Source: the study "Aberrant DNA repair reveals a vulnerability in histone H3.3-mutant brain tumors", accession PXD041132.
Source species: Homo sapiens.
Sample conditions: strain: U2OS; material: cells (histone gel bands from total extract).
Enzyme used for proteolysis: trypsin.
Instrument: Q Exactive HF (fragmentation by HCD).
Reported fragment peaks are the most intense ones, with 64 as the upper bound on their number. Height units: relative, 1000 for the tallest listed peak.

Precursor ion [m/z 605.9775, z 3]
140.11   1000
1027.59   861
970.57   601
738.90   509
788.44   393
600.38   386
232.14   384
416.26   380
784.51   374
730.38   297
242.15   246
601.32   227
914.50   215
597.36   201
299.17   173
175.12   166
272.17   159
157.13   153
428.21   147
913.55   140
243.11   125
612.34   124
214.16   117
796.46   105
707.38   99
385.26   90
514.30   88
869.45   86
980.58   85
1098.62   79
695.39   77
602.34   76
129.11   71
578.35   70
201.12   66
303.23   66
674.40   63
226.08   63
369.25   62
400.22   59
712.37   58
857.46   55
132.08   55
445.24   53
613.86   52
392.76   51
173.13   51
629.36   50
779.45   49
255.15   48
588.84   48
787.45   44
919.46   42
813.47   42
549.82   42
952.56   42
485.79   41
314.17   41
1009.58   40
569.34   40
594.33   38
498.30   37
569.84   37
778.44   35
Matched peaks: {"y1": 175.12, "y2": 272.17, "y3": 385.26, "y4": 514.30, "y6": 730.38, "y7": 914.50, "y8": 1098.62, "y8^2+": 549.82, "y11^2+": 707.38, "b2": 201.12, "y2-17": 255.15, "y6-18": 712.37, "a2": 173.13}
Call: LSDSPSMK(prop)K(prop)ESELPR (confidence 90%)
Mods: propionylation on K8 and propionylation on K9
Monoisotopic mass: 1814.9084 Da
Mass error: +1.2 ppm
Bonds covered: 9 of 14
From protein: Polymerase delta-interacting protein 3 (POLDIP3, Q9BY77)
Order not fixed by the main ion series: L1-S2, D3-S4, P5-M7, E10-S11